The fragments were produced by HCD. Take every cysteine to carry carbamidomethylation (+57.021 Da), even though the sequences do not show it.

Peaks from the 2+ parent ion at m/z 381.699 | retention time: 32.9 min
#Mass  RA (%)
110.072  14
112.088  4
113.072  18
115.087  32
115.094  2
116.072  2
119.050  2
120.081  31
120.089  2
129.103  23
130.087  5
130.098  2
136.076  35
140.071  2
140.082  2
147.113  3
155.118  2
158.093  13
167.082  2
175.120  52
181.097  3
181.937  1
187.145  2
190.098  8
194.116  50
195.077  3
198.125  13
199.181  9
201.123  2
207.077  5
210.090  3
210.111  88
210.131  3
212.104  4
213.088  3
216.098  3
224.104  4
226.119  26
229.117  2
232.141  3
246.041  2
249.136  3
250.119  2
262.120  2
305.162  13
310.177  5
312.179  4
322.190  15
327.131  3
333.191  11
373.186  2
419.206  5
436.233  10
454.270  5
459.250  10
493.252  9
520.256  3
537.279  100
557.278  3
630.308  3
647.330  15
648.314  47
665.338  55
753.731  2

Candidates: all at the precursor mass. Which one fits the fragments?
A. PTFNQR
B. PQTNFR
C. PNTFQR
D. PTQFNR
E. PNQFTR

Select B (PQTNFR). The counts of b and y ions that match are 2 for A, 6 for B, 3 for C, 3 for D and 3 for E.

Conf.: confident
Labelled peaks: 112.088: imm(R-NH3), 120.081: imm(F), 158.093: y1-NH3, 175.120: y1, 198.125: a2, 216.098: internal-TN, 226.119: b2, 262.120: internal-NF, 305.162: y2-NH3, 322.190: y2, 373.186: p-NH3++, 419.206: y3-NH3, 436.233: y3, 520.256: y4-NH3, 537.279: y4, 647.330: y5-H2O, 648.314: y5-NH3, 665.338: y5